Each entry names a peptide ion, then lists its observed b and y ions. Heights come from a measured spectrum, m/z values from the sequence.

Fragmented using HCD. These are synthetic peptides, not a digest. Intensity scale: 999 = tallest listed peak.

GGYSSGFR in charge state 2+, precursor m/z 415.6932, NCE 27
115.0502	50	b2
175.1190	40	y1
278.1135	80	b3
322.1874	20	y2
358.6718	50	y6++
365.1456	30	b4
379.2088	150	y3
466.2408	430	y4
553.2729	999	y5
716.3362	100	y6

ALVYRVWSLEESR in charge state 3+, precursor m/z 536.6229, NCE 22
185.1284	200	b2
262.1510	20	y2
284.1969	30	b3
317.1638	20	y5++
360.6798	10	y6++
391.1936	20	y3
444.7581	10	b7++
488.2742	20	b8++
520.2361	60	y4
581.3042	30	y9++
633.3203	30	y5
662.8359	380	y10++
702.4297	20	b6
712.3701	999	y11++
720.3522	60	y6
768.9121	30	y12++
888.5090	10	b7
975.5411	10	b8

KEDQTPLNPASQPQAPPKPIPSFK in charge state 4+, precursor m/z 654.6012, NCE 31
147.1128	80	y1
258.1448	20	b2
294.1812	70	y2
301.6426	40	b5++
350.1690	80	b6++
373.1718	40	b3
381.2133	30	y3
406.7111	20	b7++
436.2554	20	y12+++
463.7325	80	b8++
478.2660	380	y4
501.2303	70	b4
505.8053	190	y9++
512.2589	130	b9++
541.3239	40	y10++
563.9823	330	y16+++
591.2935	40	b11++
602.2780	659	b5
653.8795	999	y12++
688.4028	220	y6
699.3308	40	b6
717.9088	30	y13++
761.4248	370	y14++
796.9434	150	y15++
812.4149	390	b7
845.4698	549	y16++
902.4912	80	y17++
913.5505	90	y8
926.4578	470	b8
1010.6033	629	y9
1081.6405	140	y10
1181.5797	20	b11
1209.6990	30	y11
1306.7518	300	y12